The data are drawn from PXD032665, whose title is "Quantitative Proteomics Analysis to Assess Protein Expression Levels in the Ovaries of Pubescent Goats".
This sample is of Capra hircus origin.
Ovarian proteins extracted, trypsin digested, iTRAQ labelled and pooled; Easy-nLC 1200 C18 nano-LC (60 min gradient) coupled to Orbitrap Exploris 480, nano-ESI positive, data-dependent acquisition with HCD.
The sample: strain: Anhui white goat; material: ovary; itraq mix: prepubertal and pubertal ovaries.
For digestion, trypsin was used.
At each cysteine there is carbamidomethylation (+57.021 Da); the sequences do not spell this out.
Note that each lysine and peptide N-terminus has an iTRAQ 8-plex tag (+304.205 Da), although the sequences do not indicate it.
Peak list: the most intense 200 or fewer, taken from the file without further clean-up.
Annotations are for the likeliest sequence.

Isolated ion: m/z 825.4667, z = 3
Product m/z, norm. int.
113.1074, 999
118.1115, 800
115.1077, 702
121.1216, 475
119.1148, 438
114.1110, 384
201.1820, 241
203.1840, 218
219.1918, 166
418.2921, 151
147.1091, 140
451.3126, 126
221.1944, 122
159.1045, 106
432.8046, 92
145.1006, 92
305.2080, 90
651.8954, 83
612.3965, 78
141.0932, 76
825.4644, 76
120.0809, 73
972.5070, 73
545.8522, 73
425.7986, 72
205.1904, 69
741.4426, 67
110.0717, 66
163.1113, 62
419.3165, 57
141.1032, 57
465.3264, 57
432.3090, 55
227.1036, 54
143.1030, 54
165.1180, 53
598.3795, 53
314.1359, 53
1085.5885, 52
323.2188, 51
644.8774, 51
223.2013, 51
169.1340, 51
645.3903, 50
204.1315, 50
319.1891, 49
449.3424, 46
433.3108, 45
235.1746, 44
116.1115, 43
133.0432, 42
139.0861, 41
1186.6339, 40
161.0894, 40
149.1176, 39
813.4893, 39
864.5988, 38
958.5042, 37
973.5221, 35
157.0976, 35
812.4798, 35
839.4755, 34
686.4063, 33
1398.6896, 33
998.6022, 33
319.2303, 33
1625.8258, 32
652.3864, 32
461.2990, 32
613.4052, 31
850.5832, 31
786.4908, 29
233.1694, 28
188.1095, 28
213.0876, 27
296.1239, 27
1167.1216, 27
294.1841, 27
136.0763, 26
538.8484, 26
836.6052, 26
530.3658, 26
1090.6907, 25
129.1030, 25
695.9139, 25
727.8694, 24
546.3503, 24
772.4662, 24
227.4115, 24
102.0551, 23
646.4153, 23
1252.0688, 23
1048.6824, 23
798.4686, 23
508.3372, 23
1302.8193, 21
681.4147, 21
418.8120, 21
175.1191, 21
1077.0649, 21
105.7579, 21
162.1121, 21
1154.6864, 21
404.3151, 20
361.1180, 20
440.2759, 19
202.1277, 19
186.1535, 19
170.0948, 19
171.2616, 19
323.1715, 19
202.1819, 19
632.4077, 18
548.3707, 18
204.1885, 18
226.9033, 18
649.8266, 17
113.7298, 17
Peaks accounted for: 451.31 y1 +K, 598.38 y2 +F, 741.44 y3 +E[Methyl], 812.48 y4 +A, 972.51 y5 +C, 1085.59 y6 +L, 1186.63 y7 +T, 1398.69 y9 +PD, 418.29 b1 +L, 850.58 b2 +K, 425.80 b2^2, 538.85 b4^2 +PE, 644.88 b6^2 +PD, 465.33 b3-H2O^2, 686.41 b7-H2O^2, 825.46 parent^3, 102.06 Imm-E, 133.04 Imm-C(cam), 305.21 intact tag, 113.11 tag reporter, 114.11 tag reporter, 115.11 tag reporter, 116.11 tag reporter, 118.11 tag reporter, 119.11 tag reporter, 121.12 tag reporter
Top hit: LKPEPDTLCAE[Methyl]FK (0.85)
PTMs: methylation on E11; Monoisotopic mass: 2473.4019 Da; Precursor mass error: -9.5 ppm; Explained intensity: 55%; Neutral mass: 2473.378 Da; Order not fixed by the main ion series: P3-E4, P5-D6